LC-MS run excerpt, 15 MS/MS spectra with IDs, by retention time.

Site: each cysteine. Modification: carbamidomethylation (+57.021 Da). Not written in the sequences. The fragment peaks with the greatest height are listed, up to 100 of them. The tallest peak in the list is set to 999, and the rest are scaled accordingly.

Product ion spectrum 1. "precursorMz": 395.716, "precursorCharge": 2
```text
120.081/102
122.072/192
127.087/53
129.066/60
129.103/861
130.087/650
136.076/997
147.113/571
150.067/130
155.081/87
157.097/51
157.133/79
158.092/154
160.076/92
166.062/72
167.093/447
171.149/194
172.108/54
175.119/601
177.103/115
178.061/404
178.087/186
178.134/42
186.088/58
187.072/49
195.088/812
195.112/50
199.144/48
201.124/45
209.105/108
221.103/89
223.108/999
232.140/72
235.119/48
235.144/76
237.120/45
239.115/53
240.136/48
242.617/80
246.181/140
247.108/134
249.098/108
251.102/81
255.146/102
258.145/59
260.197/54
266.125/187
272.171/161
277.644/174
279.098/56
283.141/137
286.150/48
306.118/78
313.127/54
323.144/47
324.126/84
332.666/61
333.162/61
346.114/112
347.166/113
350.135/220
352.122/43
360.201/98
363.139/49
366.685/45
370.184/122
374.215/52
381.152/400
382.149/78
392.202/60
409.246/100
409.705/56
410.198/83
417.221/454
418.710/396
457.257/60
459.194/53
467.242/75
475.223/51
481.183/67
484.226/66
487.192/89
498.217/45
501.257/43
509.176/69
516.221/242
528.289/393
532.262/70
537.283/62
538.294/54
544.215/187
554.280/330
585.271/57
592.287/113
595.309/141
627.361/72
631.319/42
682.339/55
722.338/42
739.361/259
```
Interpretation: VVAM(ox)AQR, probability 85%
Identified fragments:
y1-17	158.092
a2	171.149
y1	175.119
b2	199.144
y2-17	286.150
y3	374.215
b4	417.221
y5-64	528.289
y5	592.287
y6-64	627.361
Probably mixed in: SYPPGQHGQGR [z=3] - y2 232.140, b2 251.102, y3 360.201, y5 554.280, y6 682.339, y7 739.361

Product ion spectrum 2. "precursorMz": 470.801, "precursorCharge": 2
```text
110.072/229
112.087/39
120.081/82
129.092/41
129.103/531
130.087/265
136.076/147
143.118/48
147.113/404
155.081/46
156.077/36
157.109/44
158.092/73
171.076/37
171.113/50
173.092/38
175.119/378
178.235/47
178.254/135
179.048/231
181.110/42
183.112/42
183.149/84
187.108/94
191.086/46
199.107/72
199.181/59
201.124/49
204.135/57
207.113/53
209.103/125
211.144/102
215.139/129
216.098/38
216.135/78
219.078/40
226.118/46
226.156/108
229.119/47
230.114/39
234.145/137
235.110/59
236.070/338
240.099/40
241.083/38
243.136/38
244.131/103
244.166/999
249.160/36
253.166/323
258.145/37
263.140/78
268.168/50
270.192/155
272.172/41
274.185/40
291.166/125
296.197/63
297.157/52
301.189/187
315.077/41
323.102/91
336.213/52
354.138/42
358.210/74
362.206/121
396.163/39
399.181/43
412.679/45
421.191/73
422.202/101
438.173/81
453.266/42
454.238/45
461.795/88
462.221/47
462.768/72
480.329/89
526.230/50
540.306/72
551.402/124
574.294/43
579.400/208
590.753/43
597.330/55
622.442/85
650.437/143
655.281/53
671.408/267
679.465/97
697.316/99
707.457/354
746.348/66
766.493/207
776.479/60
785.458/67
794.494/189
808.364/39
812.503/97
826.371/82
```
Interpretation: LRPLVAGSK, probability 99%
Identified fragments:
R-17 immonium	112.087
y1-18	129.103
y1-17	130.087
y1	147.113
y4-17(2+)	173.092
int(AGS)	216.098
y2-18	216.135
y2	234.145
b2-17	253.166
b2	270.192
y3	291.166
y7(2+)	336.213
y4	362.206
precursor-18(2+)	461.795
b4	480.329
a5	551.402
b5	579.400
a6	622.442
b6	650.437
y7	671.408
a7	679.465
b7	707.457
a8	766.493
b8-18	776.479
b8	794.494

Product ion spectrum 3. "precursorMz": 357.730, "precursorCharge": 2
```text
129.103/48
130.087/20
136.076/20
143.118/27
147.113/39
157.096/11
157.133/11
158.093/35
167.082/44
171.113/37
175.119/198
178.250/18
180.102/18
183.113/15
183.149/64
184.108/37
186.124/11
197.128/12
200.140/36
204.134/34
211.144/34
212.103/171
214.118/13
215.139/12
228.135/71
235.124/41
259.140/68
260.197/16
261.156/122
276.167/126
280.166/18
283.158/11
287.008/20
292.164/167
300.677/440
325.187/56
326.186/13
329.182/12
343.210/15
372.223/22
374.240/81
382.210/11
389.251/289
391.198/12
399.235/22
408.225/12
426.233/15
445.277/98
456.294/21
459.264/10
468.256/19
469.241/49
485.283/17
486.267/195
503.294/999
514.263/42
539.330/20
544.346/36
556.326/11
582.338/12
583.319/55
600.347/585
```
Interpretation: LGVALGGK, probability 90%
Identified fragments:
y1-18	129.103
y1-17	130.087
a2	143.118
y1	147.113
b2	171.113
y2-18	186.124
y2	204.134
y3	261.156
y4	374.240
y5	445.277
y6	544.346
Probably mixed in: LPGGTIR [z=2] - y1 175.119, b2 211.144, b4 325.187, y3 389.251, b5 426.233, y5 503.294, y6 600.347

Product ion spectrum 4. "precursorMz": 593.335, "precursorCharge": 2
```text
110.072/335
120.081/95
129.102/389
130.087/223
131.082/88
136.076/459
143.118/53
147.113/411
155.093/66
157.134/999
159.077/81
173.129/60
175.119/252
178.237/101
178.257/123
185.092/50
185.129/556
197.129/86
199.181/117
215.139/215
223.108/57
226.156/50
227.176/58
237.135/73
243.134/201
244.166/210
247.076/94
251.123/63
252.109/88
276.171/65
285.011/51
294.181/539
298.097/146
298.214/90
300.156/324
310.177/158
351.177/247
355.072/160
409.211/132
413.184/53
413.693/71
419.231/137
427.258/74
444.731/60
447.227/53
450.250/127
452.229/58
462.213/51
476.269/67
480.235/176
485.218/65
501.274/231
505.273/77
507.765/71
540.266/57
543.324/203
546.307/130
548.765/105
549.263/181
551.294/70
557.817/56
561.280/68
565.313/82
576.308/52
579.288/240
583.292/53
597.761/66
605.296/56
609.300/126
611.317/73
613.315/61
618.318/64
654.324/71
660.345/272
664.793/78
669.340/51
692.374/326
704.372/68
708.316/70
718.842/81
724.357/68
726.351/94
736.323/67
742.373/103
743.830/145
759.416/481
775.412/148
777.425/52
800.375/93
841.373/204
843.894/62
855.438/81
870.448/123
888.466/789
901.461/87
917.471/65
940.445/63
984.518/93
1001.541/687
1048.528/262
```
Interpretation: ALLEVNHVYK, probability 99%
Identified fragments:
H immonium	110.072
y1-18	129.102
y1-17	130.087
Y immonium	136.076
y1	147.113
a2	157.134
b2	185.129
int(LL-28)	199.181
int(LE-28)	215.139
int(LL)	227.176
int(HV)	237.135
int(LE)	243.134
int(NH)	252.109
b3	298.214
y2	310.177
int(VNH)	351.177
b4	427.258
y7(2+)	444.731
int(VNHV)	450.250
y8(2+)	501.274
y4	546.307
y9(2+)	557.817
y5	660.345
y6	759.416
b7	777.425
y7-18	870.448
y7	888.466
y8-17	984.518
y8	1001.541

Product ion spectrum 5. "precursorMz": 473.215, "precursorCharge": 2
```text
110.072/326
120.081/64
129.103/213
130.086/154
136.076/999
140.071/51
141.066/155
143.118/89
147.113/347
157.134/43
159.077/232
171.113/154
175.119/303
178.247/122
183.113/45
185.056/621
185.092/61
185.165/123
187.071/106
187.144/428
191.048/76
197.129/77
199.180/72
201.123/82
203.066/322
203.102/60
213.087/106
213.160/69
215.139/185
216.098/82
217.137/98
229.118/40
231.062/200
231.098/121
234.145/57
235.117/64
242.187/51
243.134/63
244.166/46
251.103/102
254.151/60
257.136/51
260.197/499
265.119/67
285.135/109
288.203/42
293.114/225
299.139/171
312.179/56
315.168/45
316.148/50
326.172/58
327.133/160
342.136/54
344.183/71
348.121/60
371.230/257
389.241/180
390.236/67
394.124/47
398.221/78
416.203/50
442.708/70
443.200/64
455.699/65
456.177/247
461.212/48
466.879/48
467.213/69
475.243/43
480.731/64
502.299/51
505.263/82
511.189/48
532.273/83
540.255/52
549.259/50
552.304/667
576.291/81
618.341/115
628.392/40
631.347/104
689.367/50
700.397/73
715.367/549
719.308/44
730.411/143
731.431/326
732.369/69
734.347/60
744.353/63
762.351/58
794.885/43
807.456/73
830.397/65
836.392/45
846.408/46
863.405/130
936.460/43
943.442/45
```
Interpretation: DDYYELK, probability 99%
Identified fragments:
y1-18	129.103
y1-17	130.086
Y immonium	136.076
y1	147.113
a2	203.066
b2	231.062
y2-18	242.187
y2	260.197
y3-18	371.230
y3	389.241
b3	394.124
int(YYE)	456.177
y4	552.304
y5	715.367
y6	830.397

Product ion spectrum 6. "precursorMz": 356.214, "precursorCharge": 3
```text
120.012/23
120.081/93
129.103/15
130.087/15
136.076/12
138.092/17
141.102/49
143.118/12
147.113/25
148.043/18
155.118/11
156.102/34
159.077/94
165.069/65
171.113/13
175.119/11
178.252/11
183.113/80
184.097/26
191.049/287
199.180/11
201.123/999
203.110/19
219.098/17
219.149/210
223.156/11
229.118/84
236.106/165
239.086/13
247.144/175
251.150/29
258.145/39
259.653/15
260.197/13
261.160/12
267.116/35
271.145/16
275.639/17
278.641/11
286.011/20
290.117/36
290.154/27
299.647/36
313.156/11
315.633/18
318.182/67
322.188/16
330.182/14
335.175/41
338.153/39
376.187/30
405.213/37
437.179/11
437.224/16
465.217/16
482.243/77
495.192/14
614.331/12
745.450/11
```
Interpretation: ALHLGSDLIK, probability 90%
Identified fragments:
y1-18	129.103
y1-17	130.087
y1	147.113
y2	260.197
b3	322.188
y7	745.450

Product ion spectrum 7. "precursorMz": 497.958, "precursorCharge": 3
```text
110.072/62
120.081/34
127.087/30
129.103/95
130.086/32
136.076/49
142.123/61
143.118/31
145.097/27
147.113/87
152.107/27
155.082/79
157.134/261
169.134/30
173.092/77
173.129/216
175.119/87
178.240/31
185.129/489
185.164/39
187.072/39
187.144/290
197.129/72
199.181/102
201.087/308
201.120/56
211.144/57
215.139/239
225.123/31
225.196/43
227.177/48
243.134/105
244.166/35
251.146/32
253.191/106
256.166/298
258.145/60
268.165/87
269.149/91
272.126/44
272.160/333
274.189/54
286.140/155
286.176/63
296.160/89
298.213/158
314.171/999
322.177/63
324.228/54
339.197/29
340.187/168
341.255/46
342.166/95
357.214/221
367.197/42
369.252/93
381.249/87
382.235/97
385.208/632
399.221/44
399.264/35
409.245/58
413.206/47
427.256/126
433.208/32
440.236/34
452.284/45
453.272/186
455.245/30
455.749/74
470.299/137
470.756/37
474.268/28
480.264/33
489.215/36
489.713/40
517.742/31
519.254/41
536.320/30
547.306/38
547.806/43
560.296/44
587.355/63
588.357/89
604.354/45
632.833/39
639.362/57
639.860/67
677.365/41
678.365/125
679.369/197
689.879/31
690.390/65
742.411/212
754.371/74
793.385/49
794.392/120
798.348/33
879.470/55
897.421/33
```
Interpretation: LTAITLHPQLEQK, probability 99%
Identified fragments:
H immonium	110.072
y1-18	129.103
y1-17	130.086
y1	147.113
a2	187.144
b2-18	197.129
b2	215.139
y2-17	258.145
b3-18	268.165
b3	286.176
y5-18(2+)	314.171
b4-18	381.249
b4	399.264
y7(2+)	440.236
b10-17(2+)	536.320
y9(2+)	547.306
y9(2+) 13C	547.806
y11(2+)	639.362
y11(2+) 13C	639.860
y12(2+)	689.879
y6	742.411
y7	879.470

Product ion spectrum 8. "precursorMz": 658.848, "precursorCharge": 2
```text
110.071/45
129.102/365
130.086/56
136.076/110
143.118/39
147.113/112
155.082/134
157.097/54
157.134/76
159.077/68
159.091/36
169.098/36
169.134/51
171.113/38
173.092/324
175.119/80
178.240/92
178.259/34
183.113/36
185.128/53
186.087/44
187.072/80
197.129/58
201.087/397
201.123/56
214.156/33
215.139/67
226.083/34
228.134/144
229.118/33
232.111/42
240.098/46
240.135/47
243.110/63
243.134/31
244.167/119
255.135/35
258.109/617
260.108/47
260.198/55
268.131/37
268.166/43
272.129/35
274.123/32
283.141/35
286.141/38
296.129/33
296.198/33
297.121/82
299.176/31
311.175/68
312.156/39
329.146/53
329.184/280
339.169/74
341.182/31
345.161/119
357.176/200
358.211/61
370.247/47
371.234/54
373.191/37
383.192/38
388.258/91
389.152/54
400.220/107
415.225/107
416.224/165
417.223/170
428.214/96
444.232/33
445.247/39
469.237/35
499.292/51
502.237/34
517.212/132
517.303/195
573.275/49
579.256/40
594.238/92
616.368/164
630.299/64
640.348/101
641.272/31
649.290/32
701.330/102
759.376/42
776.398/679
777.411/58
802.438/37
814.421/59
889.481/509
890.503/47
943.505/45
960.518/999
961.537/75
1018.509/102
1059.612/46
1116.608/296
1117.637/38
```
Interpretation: AEGVAICVEQIK, probability 99%
Identified fragments:
y1-18	129.102
y1-17	130.086
int(VA-28)	143.118
y1	147.113
int(GV)	157.097
int(AI-28)	157.134
int(EG-28)	159.077
int(VA)	171.113
a2	173.092
int(AI)	185.128
int(EG)	187.072
b2	201.087
int(VE-28)	201.123
int(GVA)	228.134
int(VE)	229.118
int(CV-28)	232.111
b3-18	240.098
b3	258.109
int(CV)	260.108
y2	260.198
int(EGV-18)	268.131
int(IC)	274.123
int(EGV)	286.141
a4	329.184
b4-18	339.169
int(AIC)	345.161
b4	357.176
y3-18	370.247
y3-17	371.234
int(ICV)	373.191
y3	388.258
int(CVE)	389.152
a5	400.220
b5	428.214
y7(2+)	445.247
y4-18	499.292
int(ICVE)	502.237
y4	517.303
y5	616.368
b7	701.330
y6-17	759.376
y6	776.398
y7	889.481
y8	960.518
y10	1116.608

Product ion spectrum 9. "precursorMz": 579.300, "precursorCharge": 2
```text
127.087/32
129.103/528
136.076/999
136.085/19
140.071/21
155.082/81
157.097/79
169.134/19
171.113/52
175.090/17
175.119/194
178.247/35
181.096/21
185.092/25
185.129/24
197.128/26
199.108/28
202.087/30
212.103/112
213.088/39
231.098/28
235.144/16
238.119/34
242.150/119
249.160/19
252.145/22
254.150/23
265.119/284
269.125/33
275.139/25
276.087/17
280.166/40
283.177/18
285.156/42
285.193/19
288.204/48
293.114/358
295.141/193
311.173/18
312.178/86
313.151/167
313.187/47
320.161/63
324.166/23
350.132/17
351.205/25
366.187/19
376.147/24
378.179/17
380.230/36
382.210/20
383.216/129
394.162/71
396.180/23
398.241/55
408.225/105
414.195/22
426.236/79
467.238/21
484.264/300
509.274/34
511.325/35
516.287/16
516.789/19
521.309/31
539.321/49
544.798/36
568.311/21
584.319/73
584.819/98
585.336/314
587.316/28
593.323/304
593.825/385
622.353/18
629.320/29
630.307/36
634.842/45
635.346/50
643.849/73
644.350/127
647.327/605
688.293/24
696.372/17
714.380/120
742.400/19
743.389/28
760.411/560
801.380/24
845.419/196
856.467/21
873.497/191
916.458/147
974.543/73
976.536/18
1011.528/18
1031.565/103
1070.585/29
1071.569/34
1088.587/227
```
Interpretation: AGLAMEPAELR, probability 90%
Identified fragments:
y1	175.119
b3	242.150
a4	285.193
y2	288.204
b4	313.187
y5-17	568.311
y5	585.336
y6-18	696.372
y6	714.380
y7	845.419
y8	916.458
y9-18	1011.528
Probably mixed in: GVYETPGGTILYTAHR [z=3] - b2 157.097, y2 312.178, b3 320.161, y3 383.216, y4 484.264, y5 647.327, y6 760.411, y7 873.497, y8 974.543, y9 1031.565, y10 1088.587

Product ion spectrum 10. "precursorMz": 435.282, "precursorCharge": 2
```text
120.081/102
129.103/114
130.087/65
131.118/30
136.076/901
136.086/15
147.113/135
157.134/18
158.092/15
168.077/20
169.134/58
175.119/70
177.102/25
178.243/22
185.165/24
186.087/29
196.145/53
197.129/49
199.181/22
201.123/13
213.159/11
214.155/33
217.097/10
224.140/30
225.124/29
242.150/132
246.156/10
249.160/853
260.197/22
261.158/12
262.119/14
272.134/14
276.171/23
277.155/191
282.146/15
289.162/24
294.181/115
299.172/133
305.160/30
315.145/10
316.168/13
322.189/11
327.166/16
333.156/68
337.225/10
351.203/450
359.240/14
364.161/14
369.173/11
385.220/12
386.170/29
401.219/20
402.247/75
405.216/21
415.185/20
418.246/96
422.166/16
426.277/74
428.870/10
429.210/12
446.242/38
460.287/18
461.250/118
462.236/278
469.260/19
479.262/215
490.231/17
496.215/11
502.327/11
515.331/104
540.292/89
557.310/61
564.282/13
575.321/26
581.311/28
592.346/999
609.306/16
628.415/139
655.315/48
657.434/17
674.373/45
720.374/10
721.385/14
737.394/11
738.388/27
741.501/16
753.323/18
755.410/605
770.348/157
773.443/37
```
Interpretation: QLLLLNR, probability 90%
Identified fragments:
y1-17	158.092
y1	175.119
a2	214.155
b2-18	224.140
b2-17	225.124
b2	242.150
y2-17	272.134
y2	289.162
b3-18	337.225
y3-17	385.220
y3	402.247
precursor-18(2+)	426.277
y4	515.331
y5	628.415
y6	741.501
Probably mixed in: LYLQGFK [z=2] - y1 147.113, b2 277.155, y2 294.181, y3 351.203, y4 479.262, b5 575.321, y5 592.346, y6 755.410

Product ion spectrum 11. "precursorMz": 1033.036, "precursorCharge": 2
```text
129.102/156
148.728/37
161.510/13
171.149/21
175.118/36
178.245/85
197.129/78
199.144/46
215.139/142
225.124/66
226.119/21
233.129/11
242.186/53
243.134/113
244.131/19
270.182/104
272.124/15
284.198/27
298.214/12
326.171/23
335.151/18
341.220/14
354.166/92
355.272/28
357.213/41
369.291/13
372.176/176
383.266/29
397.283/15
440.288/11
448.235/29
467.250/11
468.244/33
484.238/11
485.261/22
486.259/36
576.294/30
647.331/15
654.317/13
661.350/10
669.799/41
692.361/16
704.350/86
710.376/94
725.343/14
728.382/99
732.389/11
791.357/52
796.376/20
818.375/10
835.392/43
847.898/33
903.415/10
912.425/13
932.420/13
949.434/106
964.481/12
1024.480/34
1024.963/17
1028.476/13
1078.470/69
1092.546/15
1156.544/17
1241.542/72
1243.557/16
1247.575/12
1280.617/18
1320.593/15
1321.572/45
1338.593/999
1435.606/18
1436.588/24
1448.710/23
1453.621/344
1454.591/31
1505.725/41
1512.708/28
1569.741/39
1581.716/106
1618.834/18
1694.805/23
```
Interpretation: VVALLGPATSGATMAASTM(ox)ATK, probability 90%
Identified fragments:
y1-18	129.102
a2	171.149
b2	199.144
a3	242.186
b3	270.182
a4	355.272
b4	383.266
y6	654.317
y7-64	661.350
y7	725.343
y8-64	732.389
y8	796.376
y10-64	964.481
y10	1028.476
y12	1156.544
y13	1243.557
y14-64	1280.617
y16-64	1448.710
y17-64	1505.725
y16	1512.708
y17	1569.741

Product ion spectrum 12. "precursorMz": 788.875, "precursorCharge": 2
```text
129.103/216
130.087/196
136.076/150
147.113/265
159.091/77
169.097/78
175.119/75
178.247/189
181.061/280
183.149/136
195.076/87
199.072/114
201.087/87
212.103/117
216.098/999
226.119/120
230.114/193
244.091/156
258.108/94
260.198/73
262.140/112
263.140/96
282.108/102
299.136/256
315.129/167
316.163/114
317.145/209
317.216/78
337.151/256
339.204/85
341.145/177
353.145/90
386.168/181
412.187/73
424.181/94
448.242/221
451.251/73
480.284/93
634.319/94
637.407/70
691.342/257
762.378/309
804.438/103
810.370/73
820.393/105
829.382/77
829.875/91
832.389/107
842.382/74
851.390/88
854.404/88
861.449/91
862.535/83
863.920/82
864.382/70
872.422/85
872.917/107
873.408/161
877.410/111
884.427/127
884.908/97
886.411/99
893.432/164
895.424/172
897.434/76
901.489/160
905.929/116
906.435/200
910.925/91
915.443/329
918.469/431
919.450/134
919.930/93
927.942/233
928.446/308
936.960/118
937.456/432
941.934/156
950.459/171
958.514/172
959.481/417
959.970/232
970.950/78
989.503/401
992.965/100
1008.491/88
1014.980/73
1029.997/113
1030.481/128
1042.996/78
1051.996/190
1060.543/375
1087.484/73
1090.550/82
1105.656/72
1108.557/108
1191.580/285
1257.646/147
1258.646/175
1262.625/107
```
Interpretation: GGEAAMAAGVAGWSVDK, probability 99%
Identified fragments:
y1-18	129.103
y1-17	130.087
y1	147.113
W immonium	159.091
a3	216.098
b3	244.091
int(GEA)	258.108
y2	262.140
b4	315.129
b5	386.168
y4	448.242
y5	634.319
y6	691.342
y7	762.378
y8	861.449
b11	886.411
y9	918.469
y10	989.503
y11	1060.543
y12	1191.580
y13	1262.625
Probably mixed in: KPQIIGPQIEPAMGPPLQYQR [z=3] - y1 175.119, b6 637.407, y6 804.438, y7 901.489, y8 958.514, y11 1257.646

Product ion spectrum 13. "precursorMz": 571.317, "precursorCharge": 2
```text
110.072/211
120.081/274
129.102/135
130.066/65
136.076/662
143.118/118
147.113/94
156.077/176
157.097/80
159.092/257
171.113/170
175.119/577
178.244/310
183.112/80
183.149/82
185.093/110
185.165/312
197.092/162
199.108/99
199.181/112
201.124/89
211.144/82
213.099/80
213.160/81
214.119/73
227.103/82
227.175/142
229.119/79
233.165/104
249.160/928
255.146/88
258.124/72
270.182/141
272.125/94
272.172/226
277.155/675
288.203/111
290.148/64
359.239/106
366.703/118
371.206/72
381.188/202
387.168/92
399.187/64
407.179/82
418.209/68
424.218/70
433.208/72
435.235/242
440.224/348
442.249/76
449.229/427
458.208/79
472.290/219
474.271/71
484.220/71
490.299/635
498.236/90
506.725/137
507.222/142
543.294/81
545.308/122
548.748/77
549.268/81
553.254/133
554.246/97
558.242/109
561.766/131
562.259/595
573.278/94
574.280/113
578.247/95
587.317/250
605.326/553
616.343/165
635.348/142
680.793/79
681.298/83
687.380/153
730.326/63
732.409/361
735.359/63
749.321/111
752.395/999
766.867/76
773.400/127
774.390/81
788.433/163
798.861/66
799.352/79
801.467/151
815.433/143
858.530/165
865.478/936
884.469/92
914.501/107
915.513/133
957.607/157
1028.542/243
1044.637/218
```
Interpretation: IYIFDTTLR, probability 99%
Identified fragments:
F immonium	120.081
Y immonium	136.076
y1	175.119
a2	249.160
b2	277.155
y2	288.203
y4-18	472.290
y4	490.299
y5-18	587.317
y5	605.326
y6	752.395
y7	865.478
y8	1028.542

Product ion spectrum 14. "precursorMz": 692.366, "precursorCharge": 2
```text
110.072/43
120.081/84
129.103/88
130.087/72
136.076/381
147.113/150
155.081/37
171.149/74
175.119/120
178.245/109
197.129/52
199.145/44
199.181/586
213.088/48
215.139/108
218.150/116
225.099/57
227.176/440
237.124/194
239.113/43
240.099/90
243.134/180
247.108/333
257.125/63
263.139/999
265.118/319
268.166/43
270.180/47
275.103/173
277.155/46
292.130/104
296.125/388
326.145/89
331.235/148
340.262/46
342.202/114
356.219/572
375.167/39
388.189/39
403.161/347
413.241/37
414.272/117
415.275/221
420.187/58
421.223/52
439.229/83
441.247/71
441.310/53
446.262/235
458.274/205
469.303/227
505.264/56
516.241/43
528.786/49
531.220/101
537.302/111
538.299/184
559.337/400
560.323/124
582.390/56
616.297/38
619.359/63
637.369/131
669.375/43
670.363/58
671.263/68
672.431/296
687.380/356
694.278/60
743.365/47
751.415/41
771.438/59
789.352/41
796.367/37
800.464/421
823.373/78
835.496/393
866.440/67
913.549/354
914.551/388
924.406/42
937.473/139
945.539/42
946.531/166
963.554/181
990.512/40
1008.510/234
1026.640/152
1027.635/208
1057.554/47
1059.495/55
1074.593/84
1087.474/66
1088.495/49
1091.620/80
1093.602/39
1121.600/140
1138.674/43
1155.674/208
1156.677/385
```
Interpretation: EYQQYLLDLAK, probability 90%
Identified fragments:
y1-18	129.103
y1-17	130.087
Y immonium	136.076
y1	147.113
y2	218.150
a2	265.118
b2-18	275.103
y3	331.235
int(LLD)	342.202
b3-18	403.161
int(LDLA)	413.241
int(YQQ)	420.187
y4	446.262
int(YLLD)	505.264
b4-18	531.220
y9-18(2+)	537.302
y6	672.431
b5-18	694.278
y7	835.496
y8-18	945.539
y8-17	946.531
y8	963.554
y9-17	1074.593
y9	1091.620
Probably mixed in: IIEILLQTPSVR [z=2] - y1 175.119, b2 227.176, b3 356.219, y4 458.274, b4 469.303, b5 582.390, y6 687.380, y7 800.464, y8 913.549, y9 1026.640, y10 1155.674

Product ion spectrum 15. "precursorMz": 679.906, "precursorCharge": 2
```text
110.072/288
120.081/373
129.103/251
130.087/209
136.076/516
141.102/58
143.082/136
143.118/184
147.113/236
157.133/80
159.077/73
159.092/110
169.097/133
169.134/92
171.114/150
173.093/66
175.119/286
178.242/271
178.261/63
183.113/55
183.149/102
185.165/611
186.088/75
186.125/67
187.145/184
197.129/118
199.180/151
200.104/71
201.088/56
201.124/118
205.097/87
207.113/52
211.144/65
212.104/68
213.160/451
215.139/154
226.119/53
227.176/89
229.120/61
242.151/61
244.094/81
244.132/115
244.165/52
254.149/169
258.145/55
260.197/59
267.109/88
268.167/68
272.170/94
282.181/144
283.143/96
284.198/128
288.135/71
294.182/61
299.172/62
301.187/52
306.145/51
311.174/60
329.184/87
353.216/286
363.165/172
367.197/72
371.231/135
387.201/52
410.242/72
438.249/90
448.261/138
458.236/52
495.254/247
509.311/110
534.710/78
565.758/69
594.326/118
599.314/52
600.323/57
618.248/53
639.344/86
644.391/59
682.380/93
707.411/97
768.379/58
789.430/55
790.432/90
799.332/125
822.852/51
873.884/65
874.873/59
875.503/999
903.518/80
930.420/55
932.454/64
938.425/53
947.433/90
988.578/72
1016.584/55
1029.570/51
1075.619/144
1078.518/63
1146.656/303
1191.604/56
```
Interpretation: VIASLPALVGAYGK, probability 99%
Identified fragments:
y1-18	129.103
y1-17	130.087
Y immonium	136.076
y1	147.113
a2	185.165
y2-18	186.125
b2	213.160
int(LPA)	282.181
b3	284.198
b4-18	353.216
y3	367.197
b4	371.231
y9(2+)	438.249
y5	495.254
int(PALVGA)	509.311
y6	594.326
y7	707.411
y9	875.503
y10	988.578
y11	1075.619
y12	1146.656

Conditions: Source organism: Moorella thermoacetica ATCC 39073. Digestion protease: trypsin. For these measurements the instrument was Orbitrap Fusion Lumos and fragmentation was done by HCD.